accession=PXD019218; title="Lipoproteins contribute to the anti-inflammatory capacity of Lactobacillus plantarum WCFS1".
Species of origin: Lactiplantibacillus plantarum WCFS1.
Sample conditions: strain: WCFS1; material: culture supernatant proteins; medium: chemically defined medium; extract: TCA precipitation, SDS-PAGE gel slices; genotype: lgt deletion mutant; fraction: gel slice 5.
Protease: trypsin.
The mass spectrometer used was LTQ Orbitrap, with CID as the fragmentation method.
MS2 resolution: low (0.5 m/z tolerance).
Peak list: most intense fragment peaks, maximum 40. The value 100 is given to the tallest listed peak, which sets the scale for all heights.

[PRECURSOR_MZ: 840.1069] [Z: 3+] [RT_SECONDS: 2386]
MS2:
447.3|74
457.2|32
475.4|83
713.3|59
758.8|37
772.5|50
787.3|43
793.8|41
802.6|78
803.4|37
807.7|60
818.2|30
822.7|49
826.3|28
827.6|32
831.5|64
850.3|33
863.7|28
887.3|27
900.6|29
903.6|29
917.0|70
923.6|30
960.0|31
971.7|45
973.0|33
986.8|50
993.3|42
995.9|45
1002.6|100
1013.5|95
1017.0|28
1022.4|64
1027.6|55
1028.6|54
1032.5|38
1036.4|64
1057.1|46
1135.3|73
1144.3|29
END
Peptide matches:
* RLGATITPTDSFQQSIDLVS[Formyl]QGR (0.30)
* RLGATITPTDSFQQS[Formyl]IDLVSQGR (0.05)
The peaks do not settle the modification site.
Neutral mass: 2517.299 Da
Marked peaks (first sequence): {"475.4": "y4", "802.6": "y7", "803.4": "y7 iso1", "903.6": "y16(2+)", "973.0": "b18(2+)", "1002.6": "y9", "1144.3": "b21(2+)"}